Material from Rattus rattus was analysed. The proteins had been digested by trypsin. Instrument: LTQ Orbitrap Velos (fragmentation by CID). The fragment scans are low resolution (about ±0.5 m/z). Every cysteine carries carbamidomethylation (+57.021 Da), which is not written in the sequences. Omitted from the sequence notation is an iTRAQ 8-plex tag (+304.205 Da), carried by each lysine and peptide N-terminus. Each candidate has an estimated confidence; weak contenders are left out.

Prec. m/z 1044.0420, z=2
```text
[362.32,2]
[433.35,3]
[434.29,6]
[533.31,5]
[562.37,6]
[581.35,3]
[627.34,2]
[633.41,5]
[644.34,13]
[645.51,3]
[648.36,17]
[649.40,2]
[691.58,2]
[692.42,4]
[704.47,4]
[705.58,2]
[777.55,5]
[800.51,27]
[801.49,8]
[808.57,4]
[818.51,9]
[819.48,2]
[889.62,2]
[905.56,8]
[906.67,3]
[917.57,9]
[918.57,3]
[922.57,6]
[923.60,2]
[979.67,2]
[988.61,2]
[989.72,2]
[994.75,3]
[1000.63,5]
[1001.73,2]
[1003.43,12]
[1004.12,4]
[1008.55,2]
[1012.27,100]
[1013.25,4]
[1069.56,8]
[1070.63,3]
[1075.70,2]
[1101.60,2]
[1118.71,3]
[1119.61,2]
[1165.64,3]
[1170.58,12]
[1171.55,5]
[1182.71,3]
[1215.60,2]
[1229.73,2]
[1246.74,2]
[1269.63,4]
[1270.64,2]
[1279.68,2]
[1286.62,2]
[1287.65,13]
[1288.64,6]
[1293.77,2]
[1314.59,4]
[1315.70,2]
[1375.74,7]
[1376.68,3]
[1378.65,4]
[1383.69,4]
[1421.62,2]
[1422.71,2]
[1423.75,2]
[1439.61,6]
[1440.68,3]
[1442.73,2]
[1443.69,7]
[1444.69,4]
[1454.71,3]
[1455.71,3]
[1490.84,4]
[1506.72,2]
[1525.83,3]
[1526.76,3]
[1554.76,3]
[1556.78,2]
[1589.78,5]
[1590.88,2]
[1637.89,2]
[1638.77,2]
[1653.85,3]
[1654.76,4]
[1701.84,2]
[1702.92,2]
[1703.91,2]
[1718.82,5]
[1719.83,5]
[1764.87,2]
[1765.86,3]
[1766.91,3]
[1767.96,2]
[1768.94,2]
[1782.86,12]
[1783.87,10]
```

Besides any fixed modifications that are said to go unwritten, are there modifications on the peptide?
None to report.

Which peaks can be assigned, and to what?
- 433.35: b2
- 562.37: b3
- 627.34: y6-NH3
- 633.41: b4
- 644.34: y6
- 645.51: y6 M+1
- 692.42: y14²⁺
- 704.47: b5
- 705.58: b5 M+1
- 800.51: y8 or b6-H2O
- 818.51: b6
- 819.48: b6 M+1
- 917.57: b7
- 918.57: b7 M+1
- 1000.63: b8-H2O
- 1001.73: b8-H2O M+1
- 1012.27: y10
- 1013.25: y10 M+1
- 1069.56: y11
- 1070.63: y11 M+1
- 1075.70: b9
- 1170.58: y12
- 1171.55: y12 M+1
- 1287.65: b11
- 1288.64: b11 M+1
- 1383.69: y14
- 1443.69: b13
- 1444.69: b13 M+1
- 1454.71: y15
- 1455.71: y15 M+1
- 1525.83: y16
- 1526.76: y16 M+1
- 1654.76: y17
- 1768.94: b16

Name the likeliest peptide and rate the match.
GAEAANVTGPDGVPVEGSR
Chance of being right: 0.90
Next best: none

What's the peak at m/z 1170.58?
m/z 1170.58 is assigned as y12, that is, the last 12 residues (TGPDGVPVEGSR), charge 1+.

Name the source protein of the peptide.
Y-box-binding protein 3 (Ybx3, Q62764, Rattus norvegicus), residues 143 to 161 (other genes whose proteins hold it: 1).